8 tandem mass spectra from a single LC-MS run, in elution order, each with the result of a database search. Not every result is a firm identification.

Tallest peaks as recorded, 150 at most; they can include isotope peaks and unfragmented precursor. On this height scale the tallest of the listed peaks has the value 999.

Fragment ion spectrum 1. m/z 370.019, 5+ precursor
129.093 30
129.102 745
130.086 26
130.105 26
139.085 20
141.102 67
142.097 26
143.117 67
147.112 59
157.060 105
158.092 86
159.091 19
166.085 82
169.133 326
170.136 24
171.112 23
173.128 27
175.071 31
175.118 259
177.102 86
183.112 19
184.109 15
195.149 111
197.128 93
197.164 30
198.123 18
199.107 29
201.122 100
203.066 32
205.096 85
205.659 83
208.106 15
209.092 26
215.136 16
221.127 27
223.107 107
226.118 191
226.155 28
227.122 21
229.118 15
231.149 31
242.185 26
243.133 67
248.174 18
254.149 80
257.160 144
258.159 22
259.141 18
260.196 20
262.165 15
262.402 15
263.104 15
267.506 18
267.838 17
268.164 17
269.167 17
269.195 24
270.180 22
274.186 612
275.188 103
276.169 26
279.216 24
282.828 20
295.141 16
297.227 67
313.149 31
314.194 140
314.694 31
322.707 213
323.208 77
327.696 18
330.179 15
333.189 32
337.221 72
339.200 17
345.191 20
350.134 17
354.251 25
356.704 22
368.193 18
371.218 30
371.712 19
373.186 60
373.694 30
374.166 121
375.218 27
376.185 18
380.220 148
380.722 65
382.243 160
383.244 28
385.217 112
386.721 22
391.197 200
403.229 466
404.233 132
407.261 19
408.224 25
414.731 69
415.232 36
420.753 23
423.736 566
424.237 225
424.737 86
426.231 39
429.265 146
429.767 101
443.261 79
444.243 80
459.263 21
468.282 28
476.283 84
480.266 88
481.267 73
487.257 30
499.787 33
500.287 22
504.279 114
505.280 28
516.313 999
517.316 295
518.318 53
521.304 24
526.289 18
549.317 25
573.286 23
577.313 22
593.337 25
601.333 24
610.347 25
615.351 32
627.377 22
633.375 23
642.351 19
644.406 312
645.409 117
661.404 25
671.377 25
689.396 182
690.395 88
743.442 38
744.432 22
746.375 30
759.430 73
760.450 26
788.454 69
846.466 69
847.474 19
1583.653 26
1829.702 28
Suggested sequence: KFDIKPVGLSDKLEVR picked at isotope +2 - 0.99
Protein match: Integrin beta (MEDL_31257, A0A8S3S6M3) | Protein positions: 178-193 | Protein's organism: Mytilus edulis
What each peak is:
m/z 516.313: y_4+
m/z 274.186: y_2+
m/z 423.736: y_7++
m/z 403.229: y_3+
m/z 169.133: int. PV-CO
m/z 644.406: y_5+
m/z 517.316: y_4+ isotope
m/z 175.118: y_1+
m/z 424.237: y_7++ isotope
m/z 322.707: y_5++
m/z 391.197: b_3+
m/z 382.243: int. KPVG
m/z 380.220: y_6++
m/z 257.160: y_2-NH3+
m/z 314.194: y_5-NH3++
m/z 404.233: y_3+ isotope
m/z 374.166: b_3-NH3+
m/z 645.409: y_5+ isotope
m/z 504.279: b_4+
m/z 385.217: y_3-H2O+
m/z 275.188: y_2+ isotope
m/z 201.122: int. LS
m/z 197.128: int. PV
m/z 158.092: y_1-NH3+
m/z 424.737: y_7++ 2nd isotope
m/z 476.283: a_4+
m/z 254.149: int. PVG
m/z 444.243: int. LSDK
m/z 443.261: b_8++
m/z 323.208: y_5++ isotope
m/z 759.430: y_6+
m/z 846.466: y_7+
m/z 414.731: y_7-H2O++
m/z 243.133: int. LE
m/z 143.117: int. GL-CO
m/z 380.722: y_6++ isotope
m/z 373.186: b_3-H2O+
m/z 518.318: y_4+ 2nd isotope
m/z 415.232: y_7-H2O++ isotope
m/z 499.787: y_9-H2O++
m/z 203.066: int. SD
m/z 615.351: b_5-NH3+
m/z 314.694: y_5-NH3++ isotope
m/z 175.071: int. SD-CO
m/z 487.257: b_4-NH3+
m/z 383.244: int. KPVG isotope
m/z 505.280: b_4+ isotope
m/z 226.155: int. KP
m/z 173.128: int. LS-CO
m/z 242.185: int. IK
m/z 276.169: b_2+
m/z 549.317: y_10-H2O++
m/z 170.136: int. PV-CO isotope
m/z 171.112: int. GL
m/z 270.180: int. VGL
m/z 356.704: b_6-NH3++
m/z 258.159: b_2-H2O+
m/z 627.377: y_5-NH3+
m/z 500.287: y_9-H2O++ isotope
m/z 282.828: y_7+++
m/z 183.112: int. LS-H2O
m/z 847.474: y_7+ isotope
m/z 259.141: b_2-NH3+
m/z 376.185: int. FDI
m/z 248.174: a_2+
m/z 263.104: int. FD
m/z 229.118: int. DI

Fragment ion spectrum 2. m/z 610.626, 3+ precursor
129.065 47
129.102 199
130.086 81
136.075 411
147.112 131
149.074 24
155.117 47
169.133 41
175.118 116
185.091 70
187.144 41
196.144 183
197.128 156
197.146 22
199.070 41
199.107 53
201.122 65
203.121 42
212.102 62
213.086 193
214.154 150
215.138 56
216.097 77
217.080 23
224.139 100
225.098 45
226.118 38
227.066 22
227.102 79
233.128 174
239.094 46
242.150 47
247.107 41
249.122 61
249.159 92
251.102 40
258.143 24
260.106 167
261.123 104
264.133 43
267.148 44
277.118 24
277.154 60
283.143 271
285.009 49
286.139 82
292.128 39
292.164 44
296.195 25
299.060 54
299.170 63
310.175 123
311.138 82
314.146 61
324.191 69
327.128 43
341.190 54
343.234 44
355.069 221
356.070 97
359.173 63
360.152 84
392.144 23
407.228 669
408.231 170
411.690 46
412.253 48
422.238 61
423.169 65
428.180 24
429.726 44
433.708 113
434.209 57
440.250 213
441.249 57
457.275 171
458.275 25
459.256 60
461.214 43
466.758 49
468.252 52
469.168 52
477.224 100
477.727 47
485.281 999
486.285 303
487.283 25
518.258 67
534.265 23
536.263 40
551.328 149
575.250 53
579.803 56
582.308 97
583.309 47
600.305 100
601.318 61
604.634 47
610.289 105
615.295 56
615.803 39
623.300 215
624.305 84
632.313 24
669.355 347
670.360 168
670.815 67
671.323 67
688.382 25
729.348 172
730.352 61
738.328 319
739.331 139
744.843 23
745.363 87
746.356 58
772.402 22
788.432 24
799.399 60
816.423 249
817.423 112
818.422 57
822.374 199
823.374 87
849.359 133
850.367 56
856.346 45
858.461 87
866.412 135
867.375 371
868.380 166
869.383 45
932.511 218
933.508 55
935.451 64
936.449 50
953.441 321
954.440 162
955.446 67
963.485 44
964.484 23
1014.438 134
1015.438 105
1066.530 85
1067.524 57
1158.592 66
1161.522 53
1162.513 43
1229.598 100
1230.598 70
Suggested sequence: KITNPDFFEDSEPYK - 0.75
What each peak is:
m/z 407.228: y_3+
m/z 136.075: Imm-Y
m/z 867.375: y_7+
m/z 669.355: b_6+
m/z 738.328: y_6+
m/z 816.423: b_7+
m/z 623.300: y_5+
m/z 440.250: b_4-NH3+
m/z 129.102: y_1-H2O+
m/z 457.275: b_4+
m/z 408.231: y_3+ isotope
m/z 670.360: b_6+ isotope
m/z 868.380: y_7+ isotope
m/z 739.331: y_6+ isotope
m/z 1014.438: y_8+
m/z 849.359: y_7-H2O+
m/z 147.112: y_1+
m/z 310.175: y_2+
m/z 817.423: b_7+ isotope
m/z 1015.438: y_8+ isotope
m/z 624.305: y_5+ isotope
m/z 360.152: int. PDF
m/z 130.086: y_1-NH3+
m/z 518.258: y_4-H2O+
m/z 799.399: b_7-NH3+
m/z 818.422: b_7+ 2nd isotope
m/z 850.367: y_7-H2O+ isotope
m/z 869.383: y_7+ 2nd isotope
m/z 963.485: b_8+
m/z 292.164: y_2-H2O+
m/z 343.234: b_3+
m/z 327.128: int. NPD
m/z 458.275: b_4+ isotope
m/z 788.432: a_7+
m/z 428.180: int. TNPD
m/z 392.144: int. FED
m/z 964.484: b_8+ isotope

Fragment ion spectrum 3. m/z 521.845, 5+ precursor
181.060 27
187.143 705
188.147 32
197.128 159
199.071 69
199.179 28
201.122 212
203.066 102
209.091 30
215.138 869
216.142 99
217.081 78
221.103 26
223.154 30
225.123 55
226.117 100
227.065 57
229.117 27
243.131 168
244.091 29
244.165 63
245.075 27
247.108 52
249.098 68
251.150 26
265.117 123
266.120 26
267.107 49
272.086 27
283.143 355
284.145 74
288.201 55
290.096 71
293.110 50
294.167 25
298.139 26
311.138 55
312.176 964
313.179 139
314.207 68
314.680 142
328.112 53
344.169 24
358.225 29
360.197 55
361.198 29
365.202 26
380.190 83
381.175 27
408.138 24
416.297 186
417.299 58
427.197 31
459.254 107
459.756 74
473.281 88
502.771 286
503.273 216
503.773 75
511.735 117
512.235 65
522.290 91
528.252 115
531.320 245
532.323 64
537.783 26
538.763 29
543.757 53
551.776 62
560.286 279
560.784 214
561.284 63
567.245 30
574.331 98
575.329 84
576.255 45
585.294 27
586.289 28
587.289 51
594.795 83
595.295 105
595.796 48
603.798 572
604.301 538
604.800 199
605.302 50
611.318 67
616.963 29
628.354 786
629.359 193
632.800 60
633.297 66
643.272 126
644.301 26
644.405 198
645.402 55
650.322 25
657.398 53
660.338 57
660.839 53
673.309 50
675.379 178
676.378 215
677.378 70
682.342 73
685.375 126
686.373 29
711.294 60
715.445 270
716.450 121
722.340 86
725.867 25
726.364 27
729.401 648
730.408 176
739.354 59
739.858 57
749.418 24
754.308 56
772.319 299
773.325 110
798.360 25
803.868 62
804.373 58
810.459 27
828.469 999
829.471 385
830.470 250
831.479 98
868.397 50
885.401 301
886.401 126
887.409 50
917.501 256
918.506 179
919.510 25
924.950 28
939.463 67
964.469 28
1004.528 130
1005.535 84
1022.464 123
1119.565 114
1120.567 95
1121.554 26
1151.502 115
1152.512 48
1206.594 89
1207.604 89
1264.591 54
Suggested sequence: FYEDTVNKENVIEHLEDTDHR picked at isotope +2 - 0.60; alternatively FYEDTVN[Deamidated]KENVIEHLEDTDHR picked at isotope +1 - 0.40
Protein match: GDAP1 (MEDL_21237, A0A8S3RJJ6) | Protein positions: 176-196 | Protein's organism: Mytilus edulis
What each peak is (first sequence):
m/z 312.176: y_2+
m/z 283.143: a_2+
m/z 885.401: y_7+
m/z 772.319: y_6+
m/z 313.179: y_2+ isotope
m/z 643.272: y_5+
m/z 886.401: y_7+ isotope
m/z 1022.464: y_8+
m/z 511.735: y_8++
m/z 528.252: y_4+
m/z 1151.502: y_9+
m/z 773.325: y_6+ isotope
m/z 380.190: int. IEH
m/z 284.145: a_2+ isotope
m/z 682.342: y_11++
m/z 633.297: y_10++ isotope
m/z 512.235: y_8++ isotope
m/z 803.868: y_13++
m/z 632.800: y_10++
m/z 739.354: y_12++
m/z 804.373: y_13++ isotope
m/z 739.858: y_12++ isotope
m/z 754.308: y_6-H2O+
m/z 311.138: b_2+
m/z 1264.591: y_10+
m/z 887.409: y_7+ 2nd isotope
m/z 868.397: p+++
m/z 1152.512: y_9+ isotope
m/z 576.255: y_9++
m/z 427.197: y_3+
m/z 567.245: y_9-H2O++
m/z 616.963: y_15+++
m/z 924.950: y_15++
m/z 294.167: y_2-H2O+
m/z 408.138: int. YED

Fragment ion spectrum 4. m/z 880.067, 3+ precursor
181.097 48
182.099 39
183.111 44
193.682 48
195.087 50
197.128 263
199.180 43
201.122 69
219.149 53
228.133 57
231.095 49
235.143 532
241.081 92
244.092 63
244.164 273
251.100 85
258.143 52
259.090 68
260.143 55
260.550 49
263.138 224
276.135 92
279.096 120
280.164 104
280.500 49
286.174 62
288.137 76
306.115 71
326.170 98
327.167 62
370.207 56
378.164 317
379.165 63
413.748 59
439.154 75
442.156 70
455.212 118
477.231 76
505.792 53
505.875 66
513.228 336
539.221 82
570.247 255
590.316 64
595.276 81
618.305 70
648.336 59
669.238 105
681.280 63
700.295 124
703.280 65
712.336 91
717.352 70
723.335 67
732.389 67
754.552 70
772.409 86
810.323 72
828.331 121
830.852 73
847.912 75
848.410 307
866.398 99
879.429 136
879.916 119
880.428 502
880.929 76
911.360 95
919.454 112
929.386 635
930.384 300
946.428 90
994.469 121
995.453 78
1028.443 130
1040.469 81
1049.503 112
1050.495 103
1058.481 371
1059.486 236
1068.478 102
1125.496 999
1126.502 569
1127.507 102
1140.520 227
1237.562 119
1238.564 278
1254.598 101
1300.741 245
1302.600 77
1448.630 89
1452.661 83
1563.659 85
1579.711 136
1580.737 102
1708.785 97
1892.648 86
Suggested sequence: VYDYLM[Oxidation]KEPVEEPVTEEGHDEL picked at isotope +1 - 0.90
Protein match: B3GALTL (MEDL_43662, A0A8S3TAM0) | Protein positions: 459-480 | Protein's organism: Mytilus edulis
What each peak is:
m/z 1125.496: y_10+
m/z 929.386: y_8+
m/z 1126.502: y_10+ isotope
m/z 235.143: a_2+
m/z 1058.481: b_8+
m/z 513.228: y_4+
m/z 378.164: b_3+
m/z 930.384: y_8+ isotope
m/z 1238.564: b_10-NH3+ isotope
m/z 197.128: int. PV
m/z 570.247: y_5+
m/z 1059.486: b_8+ isotope
m/z 263.138: b_2+
m/z 1579.711: y_14+
m/z 1028.443: y_9+
m/z 828.331: y_7+
m/z 279.096: int. YD
m/z 1237.562: b_10-NH3+
m/z 455.212: int. EPVE
m/z 1127.507: y_10+ 2nd isotope
m/z 1254.598: b_10+
m/z 326.170: int. EPV
m/z 1708.785: b_14+
m/z 911.360: y_8-H2O+
m/z 276.135: int. M[Oxidation]K
m/z 241.081: int. EE-H2O
m/z 251.100: int. YD-CO
m/z 1040.469: b_8-H2O+
m/z 439.154: int. EGHD
m/z 810.323: y_7-H2O+
m/z 442.156: int. YDY
m/z 201.122: int. VT
m/z 259.090: int. EE
m/z 379.165: b_3+ isotope
m/z 681.280: y_6-H2O+
m/z 258.143: int. KE
m/z 195.087: int. GH
m/z 231.095: int. TE
m/z 183.111: int. VT-H2O

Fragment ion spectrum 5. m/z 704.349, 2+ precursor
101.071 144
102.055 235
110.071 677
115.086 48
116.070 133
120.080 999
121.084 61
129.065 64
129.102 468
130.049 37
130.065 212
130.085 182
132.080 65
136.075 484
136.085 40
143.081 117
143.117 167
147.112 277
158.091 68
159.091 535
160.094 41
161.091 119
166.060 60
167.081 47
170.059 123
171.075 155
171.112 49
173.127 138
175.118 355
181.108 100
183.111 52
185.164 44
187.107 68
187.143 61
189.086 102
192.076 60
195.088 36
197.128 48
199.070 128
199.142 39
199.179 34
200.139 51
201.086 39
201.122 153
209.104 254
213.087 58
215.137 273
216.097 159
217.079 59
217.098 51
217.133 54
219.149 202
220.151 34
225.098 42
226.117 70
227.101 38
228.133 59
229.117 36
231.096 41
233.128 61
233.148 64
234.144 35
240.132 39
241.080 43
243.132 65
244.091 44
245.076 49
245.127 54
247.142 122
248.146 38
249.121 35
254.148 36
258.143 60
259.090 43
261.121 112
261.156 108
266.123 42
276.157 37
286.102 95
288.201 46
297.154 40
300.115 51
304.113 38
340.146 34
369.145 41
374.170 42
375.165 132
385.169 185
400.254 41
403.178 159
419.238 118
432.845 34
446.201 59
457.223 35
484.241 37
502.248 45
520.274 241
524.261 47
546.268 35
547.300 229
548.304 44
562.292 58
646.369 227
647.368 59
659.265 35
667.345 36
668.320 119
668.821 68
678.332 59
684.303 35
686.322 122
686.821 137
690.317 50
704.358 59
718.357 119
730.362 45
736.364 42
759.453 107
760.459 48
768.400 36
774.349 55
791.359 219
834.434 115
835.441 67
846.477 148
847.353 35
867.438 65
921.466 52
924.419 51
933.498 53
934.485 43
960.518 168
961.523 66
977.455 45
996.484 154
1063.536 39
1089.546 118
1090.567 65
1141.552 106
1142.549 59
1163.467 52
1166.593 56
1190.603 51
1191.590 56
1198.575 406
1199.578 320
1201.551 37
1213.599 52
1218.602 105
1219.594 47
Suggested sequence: TSEENSLVQMLR picked at isotope +1 - 0.90
Protein match: HECT-type E3 ubiquitin transferase (MEDL_43243, A0A8S3TA28) | Protein positions: 726-737 | Protein's organism: Mytilus edulis
What each peak is:
m/z 175.118: y_1+
m/z 102.055: Imm-E
m/z 547.300: y_4+
m/z 646.369: y_5+
m/z 960.518: y_8+
m/z 171.075: b_2-H2O+
m/z 846.477: y_7+
m/z 101.071: Imm-Q
m/z 161.091: a_2+
m/z 419.238: y_3+
m/z 1089.546: y_9+
m/z 759.453: y_6+
m/z 1218.602: y_10+
m/z 189.086: b_2+
m/z 158.091: y_1-NH3+
m/z 961.523: y_8+ isotope
m/z 647.368: y_5+ isotope
m/z 300.115: b_3-H2O+
m/z 760.459: y_6+ isotope
m/z 288.201: y_2+
m/z 548.304: y_4+ isotope

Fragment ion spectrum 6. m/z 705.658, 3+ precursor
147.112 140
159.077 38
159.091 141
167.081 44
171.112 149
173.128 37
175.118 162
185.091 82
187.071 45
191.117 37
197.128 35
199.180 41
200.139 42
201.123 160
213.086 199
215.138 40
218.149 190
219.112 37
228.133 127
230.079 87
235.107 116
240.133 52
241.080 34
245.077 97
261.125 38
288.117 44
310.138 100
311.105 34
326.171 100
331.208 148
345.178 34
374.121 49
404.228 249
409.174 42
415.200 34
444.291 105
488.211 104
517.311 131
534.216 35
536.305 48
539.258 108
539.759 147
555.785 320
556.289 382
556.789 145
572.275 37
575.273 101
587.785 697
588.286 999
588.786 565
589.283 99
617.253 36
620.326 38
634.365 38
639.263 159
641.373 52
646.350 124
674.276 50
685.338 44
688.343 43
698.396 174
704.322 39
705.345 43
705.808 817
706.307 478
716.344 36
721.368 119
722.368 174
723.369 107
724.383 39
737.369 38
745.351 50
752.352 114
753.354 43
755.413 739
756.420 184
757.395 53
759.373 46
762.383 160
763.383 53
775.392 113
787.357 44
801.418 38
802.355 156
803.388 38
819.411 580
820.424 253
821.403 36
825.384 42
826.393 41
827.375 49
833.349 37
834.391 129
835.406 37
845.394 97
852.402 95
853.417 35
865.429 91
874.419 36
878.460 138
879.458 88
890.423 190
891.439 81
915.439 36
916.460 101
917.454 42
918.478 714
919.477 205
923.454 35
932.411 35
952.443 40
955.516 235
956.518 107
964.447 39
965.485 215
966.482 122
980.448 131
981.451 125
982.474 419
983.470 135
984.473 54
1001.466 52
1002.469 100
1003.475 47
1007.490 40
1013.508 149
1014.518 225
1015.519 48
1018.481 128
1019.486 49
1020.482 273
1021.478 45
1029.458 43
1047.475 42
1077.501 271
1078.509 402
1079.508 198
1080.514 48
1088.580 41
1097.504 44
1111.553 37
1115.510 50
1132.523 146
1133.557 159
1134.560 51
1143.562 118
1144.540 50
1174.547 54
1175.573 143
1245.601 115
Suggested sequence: AVTGETYM[Oxidation]LNQDEELWAK picked at isotope +1 - 0.90
What each peak is:
m/z 404.228: y_3+
m/z 890.423: y_7+
m/z 218.149: y_2+
m/z 201.123: y_2-NH3+
m/z 171.112: b_2+
m/z 1132.523: y_9+
m/z 159.091: Imm-W
m/z 147.112: y_1+
m/z 517.311: y_4+
m/z 1018.481: y_8+
m/z 646.350: y_5+
m/z 1245.601: y_10+
m/z 775.392: y_6+
m/z 1019.486: y_8+ isotope
m/z 200.139: y_2-H2O+
m/z 964.447: b_9-H2O+

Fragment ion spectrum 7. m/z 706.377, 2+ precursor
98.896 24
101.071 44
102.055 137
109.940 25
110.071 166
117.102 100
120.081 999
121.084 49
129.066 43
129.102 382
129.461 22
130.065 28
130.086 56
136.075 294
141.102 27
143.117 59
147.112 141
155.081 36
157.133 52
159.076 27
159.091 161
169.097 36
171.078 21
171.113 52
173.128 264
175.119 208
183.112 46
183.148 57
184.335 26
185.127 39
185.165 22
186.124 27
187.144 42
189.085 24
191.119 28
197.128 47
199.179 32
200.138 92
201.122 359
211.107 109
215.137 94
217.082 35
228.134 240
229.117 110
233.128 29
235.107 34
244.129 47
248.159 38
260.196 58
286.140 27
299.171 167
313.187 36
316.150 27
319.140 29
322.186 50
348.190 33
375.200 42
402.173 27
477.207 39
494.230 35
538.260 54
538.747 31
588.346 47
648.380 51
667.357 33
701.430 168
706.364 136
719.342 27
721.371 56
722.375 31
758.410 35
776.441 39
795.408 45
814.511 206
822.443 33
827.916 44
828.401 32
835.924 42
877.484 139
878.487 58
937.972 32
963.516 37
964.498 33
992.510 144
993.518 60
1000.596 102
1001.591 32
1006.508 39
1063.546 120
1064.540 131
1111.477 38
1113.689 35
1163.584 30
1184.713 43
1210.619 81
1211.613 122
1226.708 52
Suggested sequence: SLFADTQVQVFR picked at isotope +1 - 0.99
Protein match: Exocyst complex component 2 (MEDL_49799, A0A8S3U1K5) | Protein positions: 308-319 | Protein's organism: Mytilus edulis
What each peak is:
m/z 120.081: Imm-F
m/z 201.122: b_2+
m/z 173.128: a_2+
m/z 175.119: y_1+
m/z 992.510: y_8+
m/z 877.484: y_7+
m/z 1064.540: y_9+ isotope
m/z 1211.613: y_10+ isotope
m/z 1063.546: y_9+
m/z 1210.619: y_10+
m/z 993.518: y_8+ isotope
m/z 878.487: y_7+ isotope
m/z 648.380: y_5+
m/z 322.186: y_2+
m/z 121.084: Imm-F isotope
m/z 183.112: b_2-H2O+
m/z 101.071: Imm-Q
m/z 375.200: int. QVF
m/z 776.441: y_6+
m/z 348.190: b_3+

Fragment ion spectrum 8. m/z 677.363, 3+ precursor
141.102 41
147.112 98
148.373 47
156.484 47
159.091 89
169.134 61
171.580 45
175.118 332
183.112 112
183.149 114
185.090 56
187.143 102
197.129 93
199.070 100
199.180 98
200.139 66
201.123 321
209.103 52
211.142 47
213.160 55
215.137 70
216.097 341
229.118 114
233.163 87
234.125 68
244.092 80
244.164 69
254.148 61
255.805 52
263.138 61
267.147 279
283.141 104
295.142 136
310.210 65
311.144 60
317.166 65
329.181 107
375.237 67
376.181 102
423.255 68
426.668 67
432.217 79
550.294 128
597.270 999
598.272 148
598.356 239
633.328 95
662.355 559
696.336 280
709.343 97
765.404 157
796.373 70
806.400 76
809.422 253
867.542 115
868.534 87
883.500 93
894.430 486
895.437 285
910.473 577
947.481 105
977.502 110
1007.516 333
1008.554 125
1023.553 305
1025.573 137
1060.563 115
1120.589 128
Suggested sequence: HALDLTNELLTLVP[Oxidation]GHDR - 0.65; alternatively HALDLTNELLTLVPGH[Oxidation]DR - 0.10
What each peak is (first sequence):
m/z 597.270: y_5+
m/z 910.473: y_8+
m/z 894.430: b_8+
m/z 216.097: int. TN
m/z 1007.516: b_9+
m/z 175.118: y_1+
m/z 201.123: int. LD-CO
m/z 1023.553: y_9+
m/z 895.437: b_8+ isotope
m/z 696.336: y_6+
m/z 809.422: y_7+
m/z 765.404: b_14-NH3++
m/z 598.272: y_5+ isotope
m/z 550.294: b_5+
m/z 1120.589: b_10+
m/z 229.118: int. LD
m/z 329.181: int. LTN
m/z 187.143: int. LT-CO
m/z 633.328: b_6-H2O+
m/z 197.129: int. LT-H2O
m/z 244.092: int. NE
m/z 215.137: int. LT
m/z 317.166: b_6-H2O++
m/z 213.160: int. LV
m/z 209.103: b_2+

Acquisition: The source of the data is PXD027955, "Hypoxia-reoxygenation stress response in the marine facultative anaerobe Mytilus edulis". The biological material was derived from Mytilus edulis. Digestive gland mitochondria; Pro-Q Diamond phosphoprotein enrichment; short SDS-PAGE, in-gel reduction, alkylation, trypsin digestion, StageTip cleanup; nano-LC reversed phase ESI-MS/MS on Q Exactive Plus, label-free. Recorded for this sample: material: digestive gland mitochondria; extract: phosphoprotein enrichment; treatment: hypoxia-reoxygenation (10 min anoxia, 15 min reoxygenation). Digestion enzyme: trypsin.